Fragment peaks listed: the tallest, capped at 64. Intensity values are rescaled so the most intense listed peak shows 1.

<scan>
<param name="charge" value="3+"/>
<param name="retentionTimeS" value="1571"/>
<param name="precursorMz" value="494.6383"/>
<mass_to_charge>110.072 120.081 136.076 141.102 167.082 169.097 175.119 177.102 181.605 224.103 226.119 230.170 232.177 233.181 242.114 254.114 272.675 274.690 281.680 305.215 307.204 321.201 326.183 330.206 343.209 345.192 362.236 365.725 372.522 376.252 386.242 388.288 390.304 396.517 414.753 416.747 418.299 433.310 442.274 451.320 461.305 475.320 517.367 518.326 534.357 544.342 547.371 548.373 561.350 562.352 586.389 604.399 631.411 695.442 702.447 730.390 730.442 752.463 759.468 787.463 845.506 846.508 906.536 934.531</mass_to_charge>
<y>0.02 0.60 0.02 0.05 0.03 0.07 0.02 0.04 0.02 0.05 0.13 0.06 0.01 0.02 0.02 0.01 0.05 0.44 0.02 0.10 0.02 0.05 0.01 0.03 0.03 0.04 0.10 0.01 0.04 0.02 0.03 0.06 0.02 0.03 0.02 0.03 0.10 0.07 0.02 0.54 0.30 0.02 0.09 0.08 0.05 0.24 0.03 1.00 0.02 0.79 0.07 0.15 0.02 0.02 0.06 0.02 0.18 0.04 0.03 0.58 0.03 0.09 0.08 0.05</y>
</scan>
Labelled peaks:
| m/z | ion |
|---|---|
| 451.32 | y1+ |
| 548.37 | y2+ |
| 274.69 | y2++ |
| 695.44 | y3+ |
| 752.46 | y4+ |
| 362.24 | b1+ |
| 461.31 | b2+ |
| 562.35 | b3+ |
| 730.44 | b5+ |
| 787.46 | b6+ |
| 934.53 | b7+ |
| 544.34 | b3-H2O+ |
| 433.31 | a2+ |
| 534.36 | a3+ |
| 702.45 | a5+ |
| 759.47 | a6+ |
| 906.54 | a7+ |
| 141.10 | internal PA-CO |
| 169.10 | internal PA |
| 226.12 | internal PAG |
| 120.08 | immonium F |
| 305.22 | intact tag |
Candidate: (+304.21)-GVTPAGFPK(+304.21) 99%
Mods: a TMTpro tag on the N-terminus and a TMTpro tag on K9 | Elemental formula: C57[13C]14H114N12[15N]4O17 | Monoisotopic mass: 1480.8899 Da | Error: +2.1 ppm | Matched intensity: 78% | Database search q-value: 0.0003 | Protein: Palladin (Palld, Q9ET54) | Position in protein: 883-891 | Organism: Mus musculus | Stretches of unproven order: P4-A5

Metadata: The biological material was derived from Mus musculus. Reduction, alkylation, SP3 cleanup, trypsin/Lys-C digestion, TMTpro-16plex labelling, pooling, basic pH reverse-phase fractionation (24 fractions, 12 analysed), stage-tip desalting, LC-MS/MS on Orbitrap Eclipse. Experimental condition: multiplex: pooled TMTpro-16plex channels of mixed experimental conditions. The digest was prepared with trypsin. Setup: Orbitrap Eclipse, HCD.